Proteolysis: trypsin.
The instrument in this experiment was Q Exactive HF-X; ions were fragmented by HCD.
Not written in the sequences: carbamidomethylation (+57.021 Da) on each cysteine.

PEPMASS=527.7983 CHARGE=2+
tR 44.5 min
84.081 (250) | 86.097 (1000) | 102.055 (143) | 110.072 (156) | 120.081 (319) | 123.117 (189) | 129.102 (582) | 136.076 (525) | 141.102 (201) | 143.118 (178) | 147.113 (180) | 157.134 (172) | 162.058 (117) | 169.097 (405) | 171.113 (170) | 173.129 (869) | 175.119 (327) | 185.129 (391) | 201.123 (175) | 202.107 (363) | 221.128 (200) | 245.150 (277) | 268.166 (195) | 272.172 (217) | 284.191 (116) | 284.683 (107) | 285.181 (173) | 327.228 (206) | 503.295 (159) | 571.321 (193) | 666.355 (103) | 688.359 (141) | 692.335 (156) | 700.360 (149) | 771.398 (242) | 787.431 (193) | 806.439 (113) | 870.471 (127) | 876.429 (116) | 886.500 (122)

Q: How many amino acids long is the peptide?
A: Residue count: 10.

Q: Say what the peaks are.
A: 175.119 y1 +R, 272.172 y2 +P, 571.321 y5 +GIE, 700.360 y6 +E, 771.398 y7 +A, 870.471 y8 +V, 185.129 b2 +IA, 157.134 a2, 86.097 immonium L/I, 102.055 immonium E

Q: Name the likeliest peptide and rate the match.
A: IAVAEGIEPR
Est. probability: 0.98

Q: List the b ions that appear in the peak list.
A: b2.